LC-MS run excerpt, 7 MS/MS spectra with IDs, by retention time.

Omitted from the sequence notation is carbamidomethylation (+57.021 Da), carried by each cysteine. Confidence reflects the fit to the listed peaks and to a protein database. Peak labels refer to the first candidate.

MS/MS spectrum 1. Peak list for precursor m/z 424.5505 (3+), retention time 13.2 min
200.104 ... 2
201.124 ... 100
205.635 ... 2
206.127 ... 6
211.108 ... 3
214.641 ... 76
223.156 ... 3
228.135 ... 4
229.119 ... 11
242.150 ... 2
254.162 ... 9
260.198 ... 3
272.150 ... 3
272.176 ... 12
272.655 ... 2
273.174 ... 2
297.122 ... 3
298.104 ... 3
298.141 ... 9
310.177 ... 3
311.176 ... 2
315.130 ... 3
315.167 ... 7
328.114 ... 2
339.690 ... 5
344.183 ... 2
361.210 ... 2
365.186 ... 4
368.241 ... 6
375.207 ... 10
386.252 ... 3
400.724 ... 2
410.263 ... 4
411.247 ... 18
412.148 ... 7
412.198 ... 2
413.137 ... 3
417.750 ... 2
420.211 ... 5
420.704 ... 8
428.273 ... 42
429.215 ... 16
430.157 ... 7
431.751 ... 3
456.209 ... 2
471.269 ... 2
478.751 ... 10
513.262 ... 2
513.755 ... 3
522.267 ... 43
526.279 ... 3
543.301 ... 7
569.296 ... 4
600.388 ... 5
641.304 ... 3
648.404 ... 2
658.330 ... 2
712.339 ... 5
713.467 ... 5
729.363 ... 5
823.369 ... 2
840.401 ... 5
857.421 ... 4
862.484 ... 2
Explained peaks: y3 +PRR (428.273), y3++ (214.641), y4 +D (543.301), y5 +D (658.330), y6 +A (729.363), y6++ (365.186), y7 +Q (857.421), y7++ (429.215), y8++ +V (478.751), y9++ +S (522.267), b2 +DL (229.119), y3-H2O (410.263), y3-NH3 (411.247), y3-NH3++ (206.127), y4-NH3 (526.279), y5-NH3 (641.304), y6-NH3 (712.339), y7-NH3 (840.401), y7-H2O++ (420.211), y7-NH3++ (420.704), y9-H2O++ (513.262), y9-NH3++ (513.755), b2-H2O (211.108), b3-H2O (298.141), a2 (201.124), int. QA (200.104), int. VQ (228.135), int. PR (254.162), int. QAD (315.130), int. SVQ (315.167), int. DDP (328.114), int. QADD (430.157)
First choice: DLSVQADDPRR
Reliability: very strong, 99%

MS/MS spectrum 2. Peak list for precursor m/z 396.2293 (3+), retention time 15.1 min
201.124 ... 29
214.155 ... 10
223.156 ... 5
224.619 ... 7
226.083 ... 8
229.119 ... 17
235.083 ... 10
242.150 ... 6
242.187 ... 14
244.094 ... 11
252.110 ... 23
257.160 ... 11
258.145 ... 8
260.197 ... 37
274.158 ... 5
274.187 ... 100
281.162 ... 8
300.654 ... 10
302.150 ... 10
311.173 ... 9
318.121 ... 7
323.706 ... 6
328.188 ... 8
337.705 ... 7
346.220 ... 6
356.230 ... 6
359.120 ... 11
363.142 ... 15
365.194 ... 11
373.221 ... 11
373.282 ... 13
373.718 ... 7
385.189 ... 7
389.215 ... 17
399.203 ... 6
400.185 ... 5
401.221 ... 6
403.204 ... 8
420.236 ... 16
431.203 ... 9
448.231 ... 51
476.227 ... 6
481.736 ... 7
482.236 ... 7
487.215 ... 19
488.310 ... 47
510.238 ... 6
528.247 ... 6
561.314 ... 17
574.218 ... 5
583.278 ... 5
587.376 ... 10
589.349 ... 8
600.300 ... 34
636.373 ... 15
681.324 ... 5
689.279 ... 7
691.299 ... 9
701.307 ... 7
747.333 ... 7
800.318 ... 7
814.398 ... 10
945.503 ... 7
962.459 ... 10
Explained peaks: y2 +IK (260.197), y3 +I (373.282), y4 +D (488.310), y5 +V (587.376), b2 +LK (242.187), b3 +N (356.230), b5 +ED (600.300), b5++ (300.654), b7 +VD (814.398), b5-NH3 (583.278), int. VDI (328.188), int. NED (359.120), int. KNED (487.215)
First choice: LKNEDVDIIK
Reliability: very strong, 99%

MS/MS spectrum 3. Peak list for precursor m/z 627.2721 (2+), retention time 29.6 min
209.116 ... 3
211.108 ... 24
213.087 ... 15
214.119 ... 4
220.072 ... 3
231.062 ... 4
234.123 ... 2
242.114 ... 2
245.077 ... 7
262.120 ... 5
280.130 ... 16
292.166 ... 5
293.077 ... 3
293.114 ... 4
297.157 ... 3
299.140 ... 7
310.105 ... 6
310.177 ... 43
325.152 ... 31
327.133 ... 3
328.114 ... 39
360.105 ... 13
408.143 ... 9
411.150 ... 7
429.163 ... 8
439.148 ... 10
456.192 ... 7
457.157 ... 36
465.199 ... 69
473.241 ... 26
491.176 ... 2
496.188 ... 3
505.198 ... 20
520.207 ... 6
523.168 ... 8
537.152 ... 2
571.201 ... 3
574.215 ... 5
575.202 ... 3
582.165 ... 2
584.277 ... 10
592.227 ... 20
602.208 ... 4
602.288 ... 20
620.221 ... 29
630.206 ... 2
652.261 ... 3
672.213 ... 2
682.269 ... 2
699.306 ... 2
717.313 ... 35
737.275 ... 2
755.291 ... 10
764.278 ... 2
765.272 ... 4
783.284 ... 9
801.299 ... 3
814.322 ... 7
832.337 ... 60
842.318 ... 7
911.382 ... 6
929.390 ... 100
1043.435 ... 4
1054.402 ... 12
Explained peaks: y2 +YK (310.177), y3 +Y (473.241), y4 +E (602.288), y5 +D (717.313), y6 +D (832.337), y7 +P (929.390), y7++ (465.199), y8 +N (1043.435), b2 +[Gln->pyro-Glu]-QV (211.108), b3 +N (325.152), b6 +PDD (652.261), y2-H2O (292.166), y4-H2O (584.277), y5-H2O (699.306), y6-H2O (814.322), y7-H2O (911.382), y7-H2O++ (456.192), b5-NH3 (520.207), b7-NH3 (764.278), a3 (297.157), int. PD (213.087), int. VN (214.119), int. DD (231.062), int. DE (245.077), int. EY (293.114), int. YY-CO (299.140), int. YY (327.133), int. PDD (328.114), int. DDE (360.105), int. DEY (408.143), int. PDDE (457.157), int. DDEY (523.168), int. DEYY (571.201), int. PDDEY (620.221), int. PDDEYY (783.284)
First choice: [Gln->pyro-Glu]-QVNPDDEYYK
Reliability: very strong, 99%

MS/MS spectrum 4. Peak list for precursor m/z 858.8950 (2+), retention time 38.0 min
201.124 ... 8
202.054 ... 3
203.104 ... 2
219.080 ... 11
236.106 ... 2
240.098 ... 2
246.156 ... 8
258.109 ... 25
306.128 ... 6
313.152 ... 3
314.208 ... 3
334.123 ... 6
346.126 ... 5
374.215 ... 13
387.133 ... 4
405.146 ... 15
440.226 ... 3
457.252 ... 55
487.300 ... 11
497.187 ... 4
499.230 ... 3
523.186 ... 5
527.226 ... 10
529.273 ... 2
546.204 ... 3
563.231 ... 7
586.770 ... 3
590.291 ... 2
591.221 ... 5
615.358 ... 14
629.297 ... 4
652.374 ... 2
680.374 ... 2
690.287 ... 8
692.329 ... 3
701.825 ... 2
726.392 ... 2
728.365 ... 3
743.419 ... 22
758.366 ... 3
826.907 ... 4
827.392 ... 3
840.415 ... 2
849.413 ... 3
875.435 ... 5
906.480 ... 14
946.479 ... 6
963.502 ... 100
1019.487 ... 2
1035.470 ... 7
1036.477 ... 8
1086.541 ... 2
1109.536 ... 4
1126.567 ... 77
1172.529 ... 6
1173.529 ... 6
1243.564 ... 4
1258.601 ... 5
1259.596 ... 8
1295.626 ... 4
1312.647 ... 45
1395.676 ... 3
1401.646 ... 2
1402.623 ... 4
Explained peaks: y2 +AR (246.156), y3 +Q (374.215), y4 +L (487.300), y5 +Q (615.358), y6 +Q (743.419), y7 +Y (906.480), y8 +G (963.502), y9 +Y (1126.567), y10 +W (1312.647), b3 +GEA (258.109), b4 +M[Oxidation] (405.146), b5 +W (591.221), y6-NH3 (726.392), y8-NH3 (946.479), y9-NH3 (1109.536), y10-NH3 (1295.626), y11-CH4SO (1395.676), b3-H2O (240.098), b4-H2O (387.133), b5-CH4SO (527.226), b6-CH4SO (690.287), a5 (563.231), int. AM[Oxidation] (219.080), int. M[Oxidation]W-CO (306.128), int. M[Oxidation]W (334.123), int. M[Oxidation]WY (497.187)
First choice: GEAM[Oxidation]WYGYQQLQAR
Reliability: very strong, 99%
Likely co-fragmented peptide: SILSAAHCFVGDPANR (2+), giving b2 (201.124), b3 (314.208), y4 (457.252), y6 (629.297), b7 (680.374), y7 (728.365), y8 (875.435), y9 (1035.470), b10 (1086.541), y10 (1172.529), y11 (1243.564)

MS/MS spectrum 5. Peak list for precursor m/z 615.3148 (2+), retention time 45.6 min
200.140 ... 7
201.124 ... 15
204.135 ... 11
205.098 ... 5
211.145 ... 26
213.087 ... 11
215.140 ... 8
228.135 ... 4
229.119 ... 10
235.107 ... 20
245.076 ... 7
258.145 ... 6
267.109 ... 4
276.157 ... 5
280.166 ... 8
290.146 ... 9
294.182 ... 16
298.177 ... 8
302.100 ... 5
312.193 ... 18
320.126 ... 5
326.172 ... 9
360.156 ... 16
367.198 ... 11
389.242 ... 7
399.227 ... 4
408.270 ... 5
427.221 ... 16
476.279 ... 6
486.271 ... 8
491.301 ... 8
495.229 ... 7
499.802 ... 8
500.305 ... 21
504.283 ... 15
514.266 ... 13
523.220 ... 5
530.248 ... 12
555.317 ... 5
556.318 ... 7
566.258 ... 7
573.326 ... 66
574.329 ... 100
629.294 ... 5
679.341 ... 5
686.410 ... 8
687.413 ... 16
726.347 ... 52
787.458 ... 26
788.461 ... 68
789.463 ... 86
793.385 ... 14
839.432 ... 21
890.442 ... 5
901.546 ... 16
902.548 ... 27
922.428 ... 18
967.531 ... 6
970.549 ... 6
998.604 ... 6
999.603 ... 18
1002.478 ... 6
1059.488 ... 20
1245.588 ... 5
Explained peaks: y2 +GK (204.135), y3 +Y (367.198), y4 +F (514.266), y5 +D (629.294), y6 +P (726.347), y7 +L (839.432), y8 +K (967.531), b4 (504.283), b4-H2O (486.271), a2 (235.107)
First choice: DFKLPDFYGK
Reliability: very strong, 99%

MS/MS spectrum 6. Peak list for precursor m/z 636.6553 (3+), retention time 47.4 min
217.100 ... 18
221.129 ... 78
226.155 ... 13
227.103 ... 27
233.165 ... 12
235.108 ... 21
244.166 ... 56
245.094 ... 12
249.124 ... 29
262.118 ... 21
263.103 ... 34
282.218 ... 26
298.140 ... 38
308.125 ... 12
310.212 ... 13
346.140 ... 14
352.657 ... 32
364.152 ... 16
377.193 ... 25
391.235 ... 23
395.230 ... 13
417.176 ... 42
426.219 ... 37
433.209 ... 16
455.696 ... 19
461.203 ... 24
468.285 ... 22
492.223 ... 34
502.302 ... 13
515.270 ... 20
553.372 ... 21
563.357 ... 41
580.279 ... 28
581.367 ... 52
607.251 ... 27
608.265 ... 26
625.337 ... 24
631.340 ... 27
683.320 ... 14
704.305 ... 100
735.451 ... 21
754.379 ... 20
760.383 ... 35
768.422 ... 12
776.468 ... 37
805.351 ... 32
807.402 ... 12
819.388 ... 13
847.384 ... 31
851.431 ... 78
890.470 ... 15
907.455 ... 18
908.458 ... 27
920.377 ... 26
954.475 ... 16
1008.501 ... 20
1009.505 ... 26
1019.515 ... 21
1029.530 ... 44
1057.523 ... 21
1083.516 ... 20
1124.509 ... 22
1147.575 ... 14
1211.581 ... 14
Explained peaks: y2 +PK (244.166), y3 +F (391.235), y5 +AY (625.337), y6 +E (754.379), y7 +P (851.431), y7++ (426.219), b2 +FN (262.118), b6 (847.384), b8 +PI (1057.523), y2-H2O (226.155), b2-NH3 (245.094), a6 (819.388), a8 (1029.530), p++ (954.475)
First choice: FNNWREPIPEAYFPK
Reliability: very strong, 99%

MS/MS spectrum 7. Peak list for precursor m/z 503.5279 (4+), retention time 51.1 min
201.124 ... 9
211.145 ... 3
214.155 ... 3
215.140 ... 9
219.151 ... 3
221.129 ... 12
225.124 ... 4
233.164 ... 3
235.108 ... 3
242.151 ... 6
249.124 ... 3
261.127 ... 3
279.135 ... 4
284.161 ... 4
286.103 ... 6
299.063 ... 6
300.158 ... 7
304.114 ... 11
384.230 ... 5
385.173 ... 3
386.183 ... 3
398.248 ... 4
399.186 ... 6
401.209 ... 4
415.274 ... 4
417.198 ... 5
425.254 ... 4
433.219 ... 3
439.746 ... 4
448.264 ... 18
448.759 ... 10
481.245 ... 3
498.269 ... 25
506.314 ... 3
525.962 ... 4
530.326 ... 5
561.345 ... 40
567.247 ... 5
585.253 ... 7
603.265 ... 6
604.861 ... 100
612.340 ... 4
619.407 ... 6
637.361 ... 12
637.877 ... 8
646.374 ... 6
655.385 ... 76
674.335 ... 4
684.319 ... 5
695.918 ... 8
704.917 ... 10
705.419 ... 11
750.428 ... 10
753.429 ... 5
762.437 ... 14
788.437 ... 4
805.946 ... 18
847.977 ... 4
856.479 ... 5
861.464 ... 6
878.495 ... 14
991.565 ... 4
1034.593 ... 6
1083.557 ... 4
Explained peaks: y4 (498.269), y6++ +IR (384.230), y7++ +Q (448.264), y9++ +LI (561.345), y10++ +S (604.861), y11++ +T (655.385), y12++ +V (704.917), y13++ +D (762.437), y15++ +TS (856.479), b3 +GEL (300.158), b4 +T (401.209), b6 +SD (603.265), b15++ (805.946), y4-NH3 (481.245), y6-NH3 (750.428), y7-NH3 (878.495), y7-NH3++ (439.746), y8-NH3 (991.565), y11-H2O++ (646.374), y12-H2O++ (695.918), y13-H2O++ (753.429), b6-H2O (585.253), b7-H2O (684.319), int. VT (201.124), int. IQ-CO (214.155), int. LT (215.140), int. IQ (242.151), int. TSD-H2O (286.103), int. TSD (304.114), int. LTSD (417.198), y12++ isotope (705.419)
First choice: GELTSDVTSLIQIRPPER
Reliability: very strong, 99%

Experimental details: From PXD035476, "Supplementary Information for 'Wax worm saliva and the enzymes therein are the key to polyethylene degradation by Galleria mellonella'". Species: Galleria mellonella. The study asks whether wax worm (Galleria mellonella larva) saliva and its enzymes oxidize and depolymerize polyethylene. Saliva proteins were profiled by shotgun proteomics, and fractions from size exclusion and ion exchange chromatography were analysed to narrow down candidate oxidases. Experimental condition: material: saliva; time: larva; medium: beeswax. Proteins were cut into peptides with trypsin. Recorded on Q Exactive HF.